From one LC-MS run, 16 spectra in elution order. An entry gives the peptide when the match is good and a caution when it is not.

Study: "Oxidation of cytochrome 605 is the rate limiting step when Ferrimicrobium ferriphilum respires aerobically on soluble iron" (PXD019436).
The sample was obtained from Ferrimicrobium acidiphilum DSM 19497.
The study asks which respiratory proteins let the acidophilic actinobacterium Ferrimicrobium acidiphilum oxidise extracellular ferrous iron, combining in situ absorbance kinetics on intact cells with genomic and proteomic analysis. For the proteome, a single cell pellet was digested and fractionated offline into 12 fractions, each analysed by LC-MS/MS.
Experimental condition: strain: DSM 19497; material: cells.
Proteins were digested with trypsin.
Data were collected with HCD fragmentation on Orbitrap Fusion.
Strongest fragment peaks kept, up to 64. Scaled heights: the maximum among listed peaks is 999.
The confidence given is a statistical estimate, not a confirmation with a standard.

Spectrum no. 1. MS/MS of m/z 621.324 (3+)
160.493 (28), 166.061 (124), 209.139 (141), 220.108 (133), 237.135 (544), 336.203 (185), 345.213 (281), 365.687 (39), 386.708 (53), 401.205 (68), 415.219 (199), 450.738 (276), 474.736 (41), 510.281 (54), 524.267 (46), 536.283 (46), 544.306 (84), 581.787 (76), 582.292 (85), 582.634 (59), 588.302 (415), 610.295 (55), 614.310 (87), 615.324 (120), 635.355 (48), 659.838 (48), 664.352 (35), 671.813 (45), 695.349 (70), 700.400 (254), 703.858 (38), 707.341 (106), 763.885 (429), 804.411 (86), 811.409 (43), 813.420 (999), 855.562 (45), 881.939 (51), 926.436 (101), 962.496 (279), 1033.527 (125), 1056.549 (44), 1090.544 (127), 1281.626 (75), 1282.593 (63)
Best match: VHVLADHGAFN[+0.9840]GVAQPTK
How sure: high, 98%
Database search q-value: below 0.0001
Protein's organism: Ferrimicrobium acidiphilum
Order not fixed by the main ion series: A5-D6, P16-K18
What each peak is: y3 at 345.213 | y5 at 544.306 | y7 at 700.400 | y9 at 962.496 | y10 at 1033.527 | y11 at 1090.544 | y12++ at 614.310 | y14++ at 707.341 | y15++ at 763.885 | y16++ at 813.420 | y17++ at 881.939 | y17+++ at 588.302 | b2 at 237.135 | b3 at 336.203 | b6 at 635.355 | b7++ at 386.708 | b8++ at 415.219 | b9++ at 450.738 | b10++ at 524.267 | b11++ at 581.787 | b12++ at 610.295 | b13++ at 659.838 | b14++ at 695.349 | y16-H2O++ at 804.411 | a2 at 209.139 | parent-H2O+++ at 615.324 | b11++ 13C at 582.292

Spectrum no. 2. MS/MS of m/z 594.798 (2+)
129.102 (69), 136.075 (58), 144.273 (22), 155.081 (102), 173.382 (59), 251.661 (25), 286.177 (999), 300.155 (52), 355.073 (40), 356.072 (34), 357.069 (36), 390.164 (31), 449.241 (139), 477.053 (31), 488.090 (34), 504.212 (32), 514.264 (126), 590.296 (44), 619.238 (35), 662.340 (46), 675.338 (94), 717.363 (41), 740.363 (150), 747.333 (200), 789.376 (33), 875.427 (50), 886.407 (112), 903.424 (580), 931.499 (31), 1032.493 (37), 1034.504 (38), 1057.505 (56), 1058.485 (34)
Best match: GVKDNPEYPGL
How sure: high, 99%
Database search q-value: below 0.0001
Protein's organism: Ferrimicrobium acidiphilum
Peptide ends: one end was not made by the enzyme
Order not fixed by the main ion series: G1-V2, K3-D4, P6-E7, P9-G10
What each peak is: y3 at 286.177 | y4 at 449.241 | y6 at 675.338 | y7 at 789.376 | y9 at 1032.493 | b5 at 514.264 | b7 at 740.363 | b8 at 903.424 | b10 at 1057.505 | b8-NH3 at 886.407 | a2 at 129.102 | a8 at 875.427 | int PG at 155.081 | int NPEY at 504.212 | imm(Y) at 136.075

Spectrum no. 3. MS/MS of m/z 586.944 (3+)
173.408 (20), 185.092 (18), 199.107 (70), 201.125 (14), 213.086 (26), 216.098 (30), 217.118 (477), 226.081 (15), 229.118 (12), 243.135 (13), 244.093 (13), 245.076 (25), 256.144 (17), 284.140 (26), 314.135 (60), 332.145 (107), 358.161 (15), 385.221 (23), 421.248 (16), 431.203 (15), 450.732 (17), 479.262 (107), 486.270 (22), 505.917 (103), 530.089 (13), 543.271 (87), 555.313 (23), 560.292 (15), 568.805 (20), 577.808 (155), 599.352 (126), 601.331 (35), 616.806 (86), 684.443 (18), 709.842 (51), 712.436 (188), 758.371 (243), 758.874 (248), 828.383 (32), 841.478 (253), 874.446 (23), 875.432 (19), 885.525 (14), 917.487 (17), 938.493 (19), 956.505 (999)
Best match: NEPWFPGDEQVERR
How sure: fairly high, 90%
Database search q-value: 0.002
Protein's organism: Ferrimicrobium acidiphilum
Peptide ends: one end was not made by the enzyme
Order not fixed by the main ion series: N1-E2, P6-R14
What each peak is: y9++ at 543.271 | y10++ at 616.806 | y11++ at 709.842 | y12++ at 758.371 | y12+++ at 505.917 | b2 at 244.093 | b2-H2O at 226.081 | a2 at 216.098 | y12++ 13C at 758.874

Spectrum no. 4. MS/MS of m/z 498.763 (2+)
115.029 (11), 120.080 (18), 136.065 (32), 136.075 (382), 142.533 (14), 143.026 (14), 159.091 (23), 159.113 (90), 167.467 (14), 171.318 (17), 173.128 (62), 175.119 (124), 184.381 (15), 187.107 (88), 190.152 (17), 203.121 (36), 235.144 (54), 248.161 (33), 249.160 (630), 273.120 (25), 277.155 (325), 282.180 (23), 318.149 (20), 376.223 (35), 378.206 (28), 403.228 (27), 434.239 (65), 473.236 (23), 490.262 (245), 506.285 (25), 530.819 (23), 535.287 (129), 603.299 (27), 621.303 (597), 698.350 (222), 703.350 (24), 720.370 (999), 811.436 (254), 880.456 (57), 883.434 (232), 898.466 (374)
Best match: LYVMSLDR
How sure: high, 99%
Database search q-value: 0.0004
Protein's organism: Ferrimicrobium acidiphilum
Peptide ends: one end was not made by the enzyme
Order not fixed by the main ion series: L6-D7
What each peak is: y1 at 175.119 | y3 at 403.228 | y4 at 490.262 | y5 at 621.303 | y6 at 720.370 | y7 at 883.434 | b2 at 277.155 | b3 at 376.223 | y2-NH3 at 273.120 | y4-NH3 at 473.236 | y6-NH3 at 703.350 | a2 at 249.160 | int VMS at 318.149 | imm(Y) at 136.075

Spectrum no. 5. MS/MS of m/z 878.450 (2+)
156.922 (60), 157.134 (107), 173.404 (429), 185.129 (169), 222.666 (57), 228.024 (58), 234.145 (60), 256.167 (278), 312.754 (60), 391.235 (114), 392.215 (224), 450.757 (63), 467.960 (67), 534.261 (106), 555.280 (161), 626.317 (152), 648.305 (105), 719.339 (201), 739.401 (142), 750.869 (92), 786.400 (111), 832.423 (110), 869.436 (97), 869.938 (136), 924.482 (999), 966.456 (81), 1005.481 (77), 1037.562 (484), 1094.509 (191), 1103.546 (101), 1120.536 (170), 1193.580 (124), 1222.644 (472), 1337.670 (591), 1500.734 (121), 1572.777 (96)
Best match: IAAYDGQIGQLAYSASK
How sure: high, 99%
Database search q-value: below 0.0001
Protein's organism: Ferrimicrobium acidiphilum
Peptide ends: one end was not made by the enzyme
Order not fixed by the main ion series: I1-A2, G6-Q7, G9-Q10, S14-A15, S16-K17
What each peak is: y2 at 234.145 | y4 at 392.215 | y5 at 555.280 | y6 at 626.317 | y7 at 739.401 | y9 at 924.482 | y10 at 1037.562 | y12 at 1222.644 | y13 at 1337.670 | y14 at 1500.734 | y14++ at 750.869 | b2 at 185.129 | b3 at 256.167 | b5 at 534.261 | b7 at 719.339 | b8 at 832.423 | a2 at 157.134 | parent-NH3++ at 869.938

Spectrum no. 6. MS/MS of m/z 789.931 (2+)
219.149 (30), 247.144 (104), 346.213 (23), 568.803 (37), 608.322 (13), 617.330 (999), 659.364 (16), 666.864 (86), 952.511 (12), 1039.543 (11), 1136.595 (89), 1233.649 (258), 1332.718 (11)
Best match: VFVPPSGHVAGVWAR
How sure: fairly high, 90%
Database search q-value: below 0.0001
Protein's organism: Ferrimicrobium acidiphilum
Peptide ends: one end was not made by the enzyme
Order not fixed by the main ion series: V1-F2, G7-V9, A10-R15
What each peak is: y6 at 659.364 | y9 at 952.511 | y10 at 1039.543 | y11 at 1136.595 | y11++ at 568.803 | y12 at 1233.649 | y12++ at 617.330 | y13 at 1332.718 | y13++ at 666.864 | b2 at 247.144 | b3 at 346.213 | y12-H2O++ at 608.322 | a2 at 219.149

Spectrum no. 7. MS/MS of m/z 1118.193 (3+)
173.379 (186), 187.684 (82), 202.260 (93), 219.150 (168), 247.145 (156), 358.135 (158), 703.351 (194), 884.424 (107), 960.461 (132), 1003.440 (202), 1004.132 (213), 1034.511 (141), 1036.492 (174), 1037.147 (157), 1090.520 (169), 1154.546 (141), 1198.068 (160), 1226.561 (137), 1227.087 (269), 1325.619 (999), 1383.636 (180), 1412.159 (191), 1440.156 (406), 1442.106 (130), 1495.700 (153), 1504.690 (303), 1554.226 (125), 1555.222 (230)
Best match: FVVQGGDPTGSGAGGPGYQFRDELPNPGEYQR
How sure: fairly high, 90%
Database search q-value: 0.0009
Protein's organism: Ferrimicrobium acidiphilum
Peptide ends: one end was not made by the enzyme
Order not fixed by the main ion series: F1-V2, V3-Q4, G5-D7, P8-T9, G12-A13, G14-L24, P25-R32
What each peak is: y8 at 960.461 | y19++ at 1090.520 | y21++ at 1154.546 | y22++ at 1198.068 | y23++ at 1226.561 | y25++ at 1325.619 | y28++ at 1440.156 | b2 at 247.145 | b7 at 703.351 | b9-NH3 at 884.424 | a2 at 219.150 | int QGGD at 358.135

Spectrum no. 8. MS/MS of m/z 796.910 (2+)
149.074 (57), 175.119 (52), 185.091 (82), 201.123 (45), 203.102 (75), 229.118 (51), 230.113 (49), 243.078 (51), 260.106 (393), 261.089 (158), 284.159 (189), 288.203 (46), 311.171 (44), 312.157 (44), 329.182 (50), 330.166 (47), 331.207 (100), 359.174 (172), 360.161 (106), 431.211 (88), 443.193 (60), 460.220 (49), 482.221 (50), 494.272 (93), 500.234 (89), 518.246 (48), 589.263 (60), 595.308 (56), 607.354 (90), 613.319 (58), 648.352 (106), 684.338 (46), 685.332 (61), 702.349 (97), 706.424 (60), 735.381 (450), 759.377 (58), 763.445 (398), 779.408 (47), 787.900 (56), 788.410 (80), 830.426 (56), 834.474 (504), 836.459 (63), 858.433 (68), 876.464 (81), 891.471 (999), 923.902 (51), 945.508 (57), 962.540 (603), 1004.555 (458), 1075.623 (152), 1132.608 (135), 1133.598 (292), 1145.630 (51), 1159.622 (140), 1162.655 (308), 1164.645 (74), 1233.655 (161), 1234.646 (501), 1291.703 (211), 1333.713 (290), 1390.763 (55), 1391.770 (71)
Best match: MQVTQ[+0.9840]LGVSTMQLR
How sure: high, 98%
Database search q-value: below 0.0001
Protein's organism: Ferrimicrobium acidiphilum
Order not fixed by the main ion series: M1-Q2, T10-Q12
What each peak is: y1 at 175.119 | y2 at 288.203 | y5 at 648.352 | y6 at 735.381 | y8 at 891.471 | y9 at 1004.555 | y10 at 1133.598 | y11 at 1234.646 | y12 at 1333.713 | b2 at 260.106 | b3 at 359.174 | b4 at 460.220 | b5 at 589.263 | b6 at 702.349 | b7 at 759.377 | b8 at 858.433 | y9-NH3++ at 494.272 | b2-NH3 at 243.078 | b4-NH3 at 443.193 | b6-H2O at 684.338 | parent-H2O++ at 787.900 | int VT at 201.123 | int QVT-H2O at 311.171 | int VTQ[+0.9840]-H2O at 312.157 | int QVT at 329.182 | int VTQ[+0.9840] at 330.166

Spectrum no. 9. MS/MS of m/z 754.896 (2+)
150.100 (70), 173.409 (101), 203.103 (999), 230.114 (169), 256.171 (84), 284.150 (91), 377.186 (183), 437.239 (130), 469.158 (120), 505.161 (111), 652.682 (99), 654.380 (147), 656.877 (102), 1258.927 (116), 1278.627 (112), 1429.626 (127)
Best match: IAAALDVTDPEPLPS
How sure: low, 60%
What each peak is: y2 at 203.103 | b3 at 256.171 | b7 at 654.380 | int PEPL at 437.239

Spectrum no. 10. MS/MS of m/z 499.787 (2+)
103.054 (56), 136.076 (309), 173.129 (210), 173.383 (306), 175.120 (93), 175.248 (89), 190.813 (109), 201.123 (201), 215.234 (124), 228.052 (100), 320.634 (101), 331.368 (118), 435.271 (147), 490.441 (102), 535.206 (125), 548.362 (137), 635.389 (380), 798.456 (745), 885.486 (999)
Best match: ISYSLLFR
How sure: high, 99%
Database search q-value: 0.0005
Protein's organism: Ferrimicrobium acidiphilum
Peptide ends: one end was not made by the enzyme
Order not fixed by the main ion series: L6-F7
What each peak is: y1 at 175.120 | y3 at 435.271 | y4 at 548.362 | y5 at 635.389 | y6 at 798.456 | y7 at 885.486 | b2 at 201.123 | a2 at 173.129 | imm(Y) at 136.076

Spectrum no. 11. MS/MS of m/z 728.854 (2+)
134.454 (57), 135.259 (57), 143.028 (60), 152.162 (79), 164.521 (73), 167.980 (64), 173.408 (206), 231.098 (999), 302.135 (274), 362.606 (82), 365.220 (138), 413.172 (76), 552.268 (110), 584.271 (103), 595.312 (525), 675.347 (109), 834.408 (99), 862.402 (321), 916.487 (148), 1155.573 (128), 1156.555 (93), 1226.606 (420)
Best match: YFPEPDLPPVAPD
How sure: medium, 80%
What each peak is: y2 at 231.098 | y3 at 302.135 | y6 at 595.312 | b7 at 862.402 | b10 at 1155.573 | b11 at 1226.606 | a7 at 834.408 | int PPVA at 365.220 | int PEPDL at 552.268

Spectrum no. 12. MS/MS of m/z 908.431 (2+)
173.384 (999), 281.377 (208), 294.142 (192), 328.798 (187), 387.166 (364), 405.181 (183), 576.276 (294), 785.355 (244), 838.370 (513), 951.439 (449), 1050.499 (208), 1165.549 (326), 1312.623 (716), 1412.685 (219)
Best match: EFQVFDVLFDGEGASR
How sure: fairly high, 90%
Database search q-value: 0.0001
Protein's organism: Ferrimicrobium acidiphilum
Peptide ends: one end was not made by the enzyme
Order not fixed by the main ion series: E1-Q3, D6-L8, F9-D10, G11-R16
What each peak is: y6 at 576.276 | y8 at 838.370 | y11 at 1165.549 | y12 at 1312.623 | b3 at 405.181 | b3-H2O at 387.166

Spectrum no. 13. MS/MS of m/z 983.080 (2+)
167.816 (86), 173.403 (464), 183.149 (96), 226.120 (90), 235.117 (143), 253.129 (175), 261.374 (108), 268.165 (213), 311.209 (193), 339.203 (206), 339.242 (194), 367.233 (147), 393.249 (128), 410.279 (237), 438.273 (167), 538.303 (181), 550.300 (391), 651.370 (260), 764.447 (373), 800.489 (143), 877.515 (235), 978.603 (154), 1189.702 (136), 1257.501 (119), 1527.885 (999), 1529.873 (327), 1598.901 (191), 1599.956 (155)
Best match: GPIVAPQLQAIILTPLSPH
How sure: fairly high, 90%
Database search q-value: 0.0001
Protein's organism: Ferrimicrobium acidiphilum
Peptide ends: one end was not made by the enzyme
Order not fixed by the main ion series: G1-I3, P6-L8, Q9-I11, I12-T14, P15-S17, P18-H19
What each peak is: y2 at 253.129 | y5 at 550.300 | y8 at 877.515 | y11 at 1189.702 | y14 at 1527.885 | y14++ at 764.447 | b3 at 268.165 | b4 at 367.233 | b5 at 438.273 | y2-H2O at 235.117 | a5 at 410.279 | int PQ at 226.120 | int PQL at 339.203

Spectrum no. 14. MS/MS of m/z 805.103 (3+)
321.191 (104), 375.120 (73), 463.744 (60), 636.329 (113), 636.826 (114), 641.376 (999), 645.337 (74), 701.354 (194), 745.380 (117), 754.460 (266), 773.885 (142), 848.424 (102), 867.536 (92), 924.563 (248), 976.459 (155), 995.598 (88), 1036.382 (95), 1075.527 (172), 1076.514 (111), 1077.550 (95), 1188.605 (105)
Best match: VVGIC[+57.0215]N[+0.9840]GFQVLTEAGLLPGALQR
How sure: medium, 65%
Other candidates: VVGIC[+57.0215]NGFQ[+0.9840]VLTEAGLLPGALQR (very low, 15%)
What each peak is for the leading candidate: y6 at 641.376 | y6++ at 321.191 | y7 at 754.460 | y8 at 867.536 | y9 at 924.563 | y10 at 995.598 | b9 at 976.459 | b10 at 1075.527 | b11 at 1188.605

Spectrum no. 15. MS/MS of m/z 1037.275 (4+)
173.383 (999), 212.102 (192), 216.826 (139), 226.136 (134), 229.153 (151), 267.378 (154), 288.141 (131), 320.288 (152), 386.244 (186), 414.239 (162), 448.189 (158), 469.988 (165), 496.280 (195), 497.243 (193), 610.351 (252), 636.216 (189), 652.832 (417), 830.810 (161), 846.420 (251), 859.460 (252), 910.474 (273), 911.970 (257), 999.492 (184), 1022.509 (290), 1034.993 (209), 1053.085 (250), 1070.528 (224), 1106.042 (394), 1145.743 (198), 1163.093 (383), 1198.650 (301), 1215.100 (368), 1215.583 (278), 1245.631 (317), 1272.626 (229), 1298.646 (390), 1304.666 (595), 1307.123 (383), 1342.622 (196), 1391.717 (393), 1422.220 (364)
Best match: VSNLPVN[+0.9840]GQPSATVWSALLAAAAQHQ[+0.9840]LDPNAYSYIYVSK
How sure: very low, 35%
Other candidates: VSNLPVN[+0.9840]GQPSATVWSALLAAAAQ[+0.9840]HQLDPNAYSYIYVSK (very low, 30%); VSNLPVNGQ[+0.9840]PSATVWSALLAAAAQHQ[+0.9840]LDPNAYSYIYVSK (very low, 5%); VSNLPVNGQ[+0.9840]PSATVWSALLAAAAQ[+0.9840]HQLDPNAYSYIYVSK (very low, 5%)
What each peak is for the leading candidate: y4 at 496.280 | y7 at 859.460 | y8 at 1022.509 | y11 at 1304.666 | y11++ at 652.832 | y17++ at 999.492 | y18++ at 1034.993 | y19++ at 1070.528 | y20++ at 1106.042 | b4 at 414.239 | b6 at 610.351 | b9 at 910.474 | y23-H2O++ at 1245.631 | b26-H2O++ at 1298.646 | a4 at 386.244

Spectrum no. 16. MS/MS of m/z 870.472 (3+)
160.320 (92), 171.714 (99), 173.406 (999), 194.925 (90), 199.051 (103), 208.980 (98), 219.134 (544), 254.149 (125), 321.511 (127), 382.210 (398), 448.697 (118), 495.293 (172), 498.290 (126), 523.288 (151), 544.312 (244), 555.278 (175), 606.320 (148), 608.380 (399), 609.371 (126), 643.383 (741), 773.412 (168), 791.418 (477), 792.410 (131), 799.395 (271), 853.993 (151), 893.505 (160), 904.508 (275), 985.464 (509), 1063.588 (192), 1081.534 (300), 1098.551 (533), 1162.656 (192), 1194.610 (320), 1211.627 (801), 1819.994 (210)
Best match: INSEGAQVGELLPVGQILPTSTSVSL
How sure: fairly high, 90%
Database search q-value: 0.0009
Protein's organism: Ferrimicrobium acidiphilum
Peptide ends: one end was not made by the enzyme
Order not fixed by the main ion series: I1-V8, G9-E10, P13-I17, P19-V24, S25-L26
What each peak is: y2 at 219.134 | y8 at 791.418 | y9 at 904.508 | b8 at 799.395 | b10 at 985.464 | b11 at 1098.551 | b12 at 1211.627 | y8-H2O at 773.412 | b11-NH3 at 1081.534 | b12-NH3 at 1194.610 | int PVG at 254.149 | int PVGQ at 382.210 | int PVGQI at 495.293 | int PVGQIL at 608.380